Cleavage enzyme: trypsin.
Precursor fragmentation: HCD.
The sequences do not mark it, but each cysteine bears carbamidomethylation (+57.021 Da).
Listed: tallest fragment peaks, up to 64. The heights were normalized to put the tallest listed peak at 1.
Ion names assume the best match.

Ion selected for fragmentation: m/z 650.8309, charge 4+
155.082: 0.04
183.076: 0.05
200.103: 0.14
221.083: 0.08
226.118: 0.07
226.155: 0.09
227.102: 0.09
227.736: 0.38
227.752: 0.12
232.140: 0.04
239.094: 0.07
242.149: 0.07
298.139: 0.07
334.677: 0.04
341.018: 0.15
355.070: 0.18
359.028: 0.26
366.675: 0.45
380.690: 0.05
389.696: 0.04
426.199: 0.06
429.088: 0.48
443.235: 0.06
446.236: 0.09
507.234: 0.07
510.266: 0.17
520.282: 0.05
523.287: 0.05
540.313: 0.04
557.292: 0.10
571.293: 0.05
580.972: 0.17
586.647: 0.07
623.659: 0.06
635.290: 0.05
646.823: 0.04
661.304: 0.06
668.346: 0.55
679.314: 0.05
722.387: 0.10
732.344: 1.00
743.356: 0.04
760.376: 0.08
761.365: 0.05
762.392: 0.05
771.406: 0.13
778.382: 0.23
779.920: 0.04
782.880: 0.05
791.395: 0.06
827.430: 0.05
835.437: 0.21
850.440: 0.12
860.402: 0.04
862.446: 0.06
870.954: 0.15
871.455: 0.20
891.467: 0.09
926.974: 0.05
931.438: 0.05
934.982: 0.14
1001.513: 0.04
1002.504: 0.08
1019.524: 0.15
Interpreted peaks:
m/z 232.14: y2+
m/z 507.23: y4+
m/z 635.29: y5+
m/z 732.34: y6+
m/z 366.68: y6++
m/z 860.40: y7+
m/z 931.44: y8+
m/z 791.40: y14++
m/z 200.10: b2+
m/z 679.31: b7+
m/z 778.38: b8+
m/z 389.70: b8++
m/z 891.47: b9+
m/z 446.24: b9++
m/z 1019.52: b10+
m/z 510.27: b10++
m/z 771.41: b15++
m/z 835.44: b16++
m/z 557.29: b16+++
m/z 870.95: b17++
m/z 580.97: b17+++
m/z 934.98: b18++
m/z 623.66: b18+++
m/z 443.24: y4-CH4SO+
m/z 571.29: y5-CH4SO+
m/z 668.35: y6-CH4SO+
m/z 334.68: y6-CH4SO++
m/z 782.88: y14-NH3++
m/z 183.08: b2-NH3+
m/z 661.30: b7-H2O+
m/z 760.38: b8-H2O+
m/z 380.69: b8-H2O++
m/z 1001.51: b10-H2O+
m/z 1002.50: b10-NH3+
m/z 862.45: b17-NH3++
m/z 155.08: int(GP)
m/z 226.12: int(QP)
m/z 226.16: int(PK)
m/z 227.10: int(PE)
m/z 242.15: int(LQ)
m/z 298.14: int(PEA)
m/z 426.20: int(PEAQ)
m/z 523.29: int(PKPEA)
m/z 871.46: b17++ isotope
Possible sequences:
1. QAHSGPTVLQPKPEAQAQPQM(+15.99)QGR - 0.99
Modifications: oxidation on M21 | Monoisotopic mass: 2599.2925 Da | Explained intensity: 70% | Cleavages seen: 12 of 23 | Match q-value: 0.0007 | Stretches of unproven order: Q1-A2, H3-T7, P11-A15, M21-Q22, G23-R24